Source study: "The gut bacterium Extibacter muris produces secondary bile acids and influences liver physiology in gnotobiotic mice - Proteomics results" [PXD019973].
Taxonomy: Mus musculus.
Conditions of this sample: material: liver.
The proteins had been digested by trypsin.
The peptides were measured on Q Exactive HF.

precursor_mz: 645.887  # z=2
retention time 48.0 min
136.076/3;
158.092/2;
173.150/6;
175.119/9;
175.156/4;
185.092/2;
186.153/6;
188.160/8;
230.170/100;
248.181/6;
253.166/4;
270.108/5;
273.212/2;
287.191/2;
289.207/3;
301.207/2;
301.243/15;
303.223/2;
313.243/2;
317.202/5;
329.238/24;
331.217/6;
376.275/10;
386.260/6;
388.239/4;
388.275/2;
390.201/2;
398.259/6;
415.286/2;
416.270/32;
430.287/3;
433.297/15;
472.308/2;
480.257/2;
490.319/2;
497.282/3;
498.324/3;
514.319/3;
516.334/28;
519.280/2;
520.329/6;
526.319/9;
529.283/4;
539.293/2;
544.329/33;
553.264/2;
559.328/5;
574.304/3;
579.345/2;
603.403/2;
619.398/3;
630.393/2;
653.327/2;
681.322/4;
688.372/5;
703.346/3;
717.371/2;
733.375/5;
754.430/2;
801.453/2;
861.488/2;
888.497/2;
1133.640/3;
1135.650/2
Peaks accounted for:
- 376.275: y1 +K[TMT6plex]
- 490.319: y2 +N
- 603.403: y3 +L
- 861.488: y5 +EE
- 331.217: b1 +[TMT6plex]-T
- 430.287: b2 +V
- 559.328: b3 +E
- 688.372: b4 +E
- 801.453: b5 +L
- 472.308: y2-H2O
- 303.223: a1
- 230.170: tag ion
Best hit: [TMT6plex]-TVEELNK[TMT6plex] (fairly high)
Mods: a TMT 6/10/11-plex tag on the N-terminus and a TMT 6/10/11-plex tag on K7; Elemental formula: C51[13C]8H101N11[15N]2O18; Theoretical neutral mass: 1289.7597 Da; Intensity explained: 31%; Cleavages seen: 6 of 6; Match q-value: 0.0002; Protein's organism: Mus musculus; Order taken from the database: none